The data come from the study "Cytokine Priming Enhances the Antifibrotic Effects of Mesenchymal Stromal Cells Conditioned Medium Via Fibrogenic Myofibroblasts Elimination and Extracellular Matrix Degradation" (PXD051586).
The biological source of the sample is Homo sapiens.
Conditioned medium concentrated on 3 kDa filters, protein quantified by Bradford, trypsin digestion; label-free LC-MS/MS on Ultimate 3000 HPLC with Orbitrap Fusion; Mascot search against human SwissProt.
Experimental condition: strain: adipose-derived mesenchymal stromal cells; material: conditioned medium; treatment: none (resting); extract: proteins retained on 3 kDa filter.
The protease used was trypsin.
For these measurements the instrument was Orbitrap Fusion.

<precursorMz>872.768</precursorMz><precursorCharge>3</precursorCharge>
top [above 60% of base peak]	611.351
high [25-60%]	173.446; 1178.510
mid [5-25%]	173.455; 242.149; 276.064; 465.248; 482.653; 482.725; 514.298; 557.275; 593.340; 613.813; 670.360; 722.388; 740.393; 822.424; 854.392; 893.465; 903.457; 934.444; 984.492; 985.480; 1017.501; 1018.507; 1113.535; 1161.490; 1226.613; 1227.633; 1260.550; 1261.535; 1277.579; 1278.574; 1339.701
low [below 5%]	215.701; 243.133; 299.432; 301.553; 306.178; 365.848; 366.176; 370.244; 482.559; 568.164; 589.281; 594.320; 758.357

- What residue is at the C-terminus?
  Residue: lysine (K).

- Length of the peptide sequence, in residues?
  Peptide length = 23 residues.

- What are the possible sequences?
  1) LQGVEETNIELLVC(cm)NYEPPGNVK (confidence 99%)

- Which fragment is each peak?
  [(242.149, "b2"), (243.133, "internal IE"), (276.064, "internal C(cm)N"), (306.178, "y6^2+"), (366.176, "internal PPGN"), (514.298, "y5"), (594.320, "y6-NH3"), (611.351, "y6"), (722.388, "y7-H2O"), (740.393, "y7"), (854.392, "b8-NH3"), (903.457, "y8"), (984.492, "b9"), (1017.501, "y9"), (1113.535, "b10"), (1161.490, "y10-NH3"), (1178.510, "y10"), (1226.613, "b11"), (1260.550, "y11-NH3"), (1277.579, "y11"), (1278.574, "y11 13C"), (1339.701, "b12")]